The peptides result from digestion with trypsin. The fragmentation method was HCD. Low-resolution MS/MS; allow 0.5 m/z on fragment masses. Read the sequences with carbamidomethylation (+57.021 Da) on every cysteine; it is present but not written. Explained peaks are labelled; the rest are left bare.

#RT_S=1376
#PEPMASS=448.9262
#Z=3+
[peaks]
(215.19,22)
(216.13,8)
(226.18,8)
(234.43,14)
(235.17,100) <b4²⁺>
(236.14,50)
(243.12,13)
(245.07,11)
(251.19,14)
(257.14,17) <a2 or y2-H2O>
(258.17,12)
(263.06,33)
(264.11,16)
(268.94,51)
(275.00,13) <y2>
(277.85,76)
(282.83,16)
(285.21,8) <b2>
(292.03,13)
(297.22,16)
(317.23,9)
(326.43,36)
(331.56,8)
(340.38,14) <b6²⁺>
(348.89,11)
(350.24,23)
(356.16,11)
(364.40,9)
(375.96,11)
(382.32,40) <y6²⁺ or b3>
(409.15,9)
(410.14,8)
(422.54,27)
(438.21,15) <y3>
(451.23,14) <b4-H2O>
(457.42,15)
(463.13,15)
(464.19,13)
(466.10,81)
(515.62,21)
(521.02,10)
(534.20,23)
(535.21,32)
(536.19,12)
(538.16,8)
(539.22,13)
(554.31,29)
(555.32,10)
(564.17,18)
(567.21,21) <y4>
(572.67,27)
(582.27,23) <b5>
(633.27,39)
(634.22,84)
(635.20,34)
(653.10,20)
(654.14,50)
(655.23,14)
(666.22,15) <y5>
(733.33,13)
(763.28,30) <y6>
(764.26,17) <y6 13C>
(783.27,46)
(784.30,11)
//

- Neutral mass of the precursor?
  1343.757 Da, which is the difference m/z − 1.00728 multiplied by 3.

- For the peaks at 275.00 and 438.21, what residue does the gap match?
  The gap amounts to 163.21; the matching residue is tyrosine (Y) at residue mass 163.06.

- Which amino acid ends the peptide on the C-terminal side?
  Lysine (K).

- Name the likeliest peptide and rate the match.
  RKPSLPVEYQK
ID confidence: confident, 99%
Also possible: none

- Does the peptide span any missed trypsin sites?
  1, namely after R1.

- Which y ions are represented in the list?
  y2, y3, y4, y5 and y6.

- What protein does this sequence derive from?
  Uncharacterized protein YxeG (yxeG, P54946), residues 171 to 181.

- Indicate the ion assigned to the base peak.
  At m/z 235.17: b4²⁺, corresponding to the first 4 residues (RKPS), charge 2+.